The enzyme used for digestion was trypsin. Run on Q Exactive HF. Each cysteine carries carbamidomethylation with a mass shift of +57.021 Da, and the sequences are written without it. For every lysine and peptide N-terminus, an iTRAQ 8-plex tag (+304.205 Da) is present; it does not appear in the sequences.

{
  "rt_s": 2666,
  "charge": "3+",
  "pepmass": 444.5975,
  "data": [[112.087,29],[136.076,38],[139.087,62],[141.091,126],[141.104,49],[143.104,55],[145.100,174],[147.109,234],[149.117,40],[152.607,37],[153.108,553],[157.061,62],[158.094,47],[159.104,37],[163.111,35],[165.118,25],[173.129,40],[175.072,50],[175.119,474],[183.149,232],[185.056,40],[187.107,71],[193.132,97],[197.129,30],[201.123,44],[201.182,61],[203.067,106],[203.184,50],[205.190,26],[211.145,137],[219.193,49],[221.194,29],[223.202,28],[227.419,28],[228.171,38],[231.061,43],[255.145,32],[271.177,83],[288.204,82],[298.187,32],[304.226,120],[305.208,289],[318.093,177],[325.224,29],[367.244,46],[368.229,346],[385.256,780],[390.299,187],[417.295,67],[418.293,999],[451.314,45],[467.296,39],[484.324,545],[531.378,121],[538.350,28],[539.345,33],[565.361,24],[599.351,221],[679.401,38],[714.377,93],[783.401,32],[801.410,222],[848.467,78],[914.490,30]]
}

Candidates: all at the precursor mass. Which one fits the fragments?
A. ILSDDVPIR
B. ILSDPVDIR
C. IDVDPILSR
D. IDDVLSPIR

The peptide is ILSDDVPIR (A). Per candidate, the matched b and y ions number 12 for A, 8 for B, 3 for C and 6 for D.

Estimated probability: 99%
Matched peaks: 112.087 imm(R-NH3), 158.094 y1-NH3, 173.129 internal-LS-CO, 175.072 internal-SD-CO, 175.119 y1, 183.149 internal-PI-CO, 185.056 internal-SD-H2O, 193.132 y3^2+, 197.129 internal-VP, 201.123 internal-LS, 203.067 internal-SD, 211.145 internal-PI, 231.061 internal-DD, 271.177 y2-NH3, 288.204 y2, 318.093 internal-SDD, 367.244 y3-H2O, 368.229 y3-NH3, 385.256 y3, 390.299 a1, 418.293 b1, 467.296 y4-NH3, 484.324 y4, 531.378 b2, 599.351 y5, 714.377 y6, 783.401 y7-H2O, 801.410 y7, 848.467 b5, 914.490 y8